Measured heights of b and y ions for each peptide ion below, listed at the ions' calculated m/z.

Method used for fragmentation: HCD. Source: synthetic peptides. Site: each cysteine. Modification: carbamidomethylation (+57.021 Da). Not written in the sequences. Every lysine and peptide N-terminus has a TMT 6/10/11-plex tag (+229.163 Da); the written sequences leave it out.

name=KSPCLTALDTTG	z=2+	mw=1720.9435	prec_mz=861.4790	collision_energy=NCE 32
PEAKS
722.92,"100" (b9++)
608.86,"99" (b7++)
573.34,"81" (b6++)
665.40,"34" (b8++)
773.44,"14" (b10++)
587.43,"12" (b1)
674.46,"10" (b2)
177.09,"9" (y2)
1145.68,"6" (b6)
1216.71,"5" (b7)
823.96,"4" (b11++)
1044.63,"4" (b5)
278.13,"3" (y3)
931.54,"3" (b4)
1444.82,"3" (b9)
1329.80,"2" (b8)

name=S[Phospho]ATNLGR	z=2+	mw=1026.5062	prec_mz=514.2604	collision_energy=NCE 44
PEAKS
175.12,"100" (y1)
631.35,"16" (y6)
232.14,"12" (y2)
345.22,"12" (y3)
459.27,"11" (y4)
560.32,"11" (y5)

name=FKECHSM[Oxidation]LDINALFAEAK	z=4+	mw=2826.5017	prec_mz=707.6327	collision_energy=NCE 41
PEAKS
541.61,"100" (b9+++)
447.31,"85" (y2)
376.28,"82" (y1)
647.39,"61" (y4)
576.36,"60" (y3)
811.91,"43" (b9++)
794.46,"38" (y5)
580.82,"29" (b5++)
624.33,"29" (b6++)
617.32,"23" (b11+++)
465.57,"18" (b7+++)
697.85,"18" (b7++)
925.47,"17" (b11++)
416.56,"14" (b6+++)
641.00,"14" (b12+++)
432.27,"13" (b3++)
503.26,"10" (b8+++)
512.29,"10" (b4++)
602.32,"10" (y14+++)
960.99,"8" (b12++)
387.55,"7" (b5+++)
579.30,"7" (b10+++)
754.39,"7" (b8++)
868.45,"7" (b10++)
377.24,"6" (b1)
863.54,"5" (b3)

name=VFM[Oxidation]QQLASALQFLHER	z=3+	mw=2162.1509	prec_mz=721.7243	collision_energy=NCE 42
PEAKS
476.31,"100" (b2)
623.34,"79" (b3)
1100.58,"43" (y9)
1171.62,"43" (y10)
879.46,"41" (b5)
329.24,"37" (b1)
701.37,"36" (y5)
751.40,"36" (b4)
175.12,"35" (y1)
829.43,"33" (y6)
942.52,"28" (y7)
441.22,"24" (y3)
554.30,"21" (y4)
1013.55,"19" (y8)
304.16,"16" (y2)
1284.71,"13" (y11)
992.54,"5" (b6)
221.11,"4" (y3++)
1063.58,"3" (b7)
277.66,"2" (y4++)
1150.61,"2" (b8)
1221.65,"2" (b9)
415.22,"1" (y6++)
1412.76,"1" (y12)

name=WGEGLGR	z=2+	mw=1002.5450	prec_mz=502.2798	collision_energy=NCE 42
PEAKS
659.34,"100" (b4)
175.12,"96" (y1)
402.25,"71" (y4)
588.31,"50" (y6)
602.31,"48" (b3)
416.25,"29" (b1)
473.27,"24" (b2)
772.42,"17" (b5)
232.14,"14" (y2)
345.22,"6" (y3)
531.29,"6" (y5)

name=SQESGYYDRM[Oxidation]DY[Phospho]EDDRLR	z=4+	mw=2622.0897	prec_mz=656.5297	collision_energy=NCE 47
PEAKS
280.17,"100" (y4++)
175.12,"46" (y1)
222.66,"40" (y3++)
445.26,"33" (b2)
718.36,"30" (b5)
288.20,"28" (y2)
317.20,"24" (b1)
574.30,"24" (b3)
661.34,"12" (b4)
337.68,"11" (y5++)
523.72,"9" (y7++)
881.42,"9" (b6)
444.30,"8" (y3)
1159.51,"8" (b8)
559.33,"4" (y4)
581.23,"4" (y8++)
402.20,"3" (y6++)
658.31,"3" (b9++)
1044.48,"2" (b7)
1046.43,"2" (y7)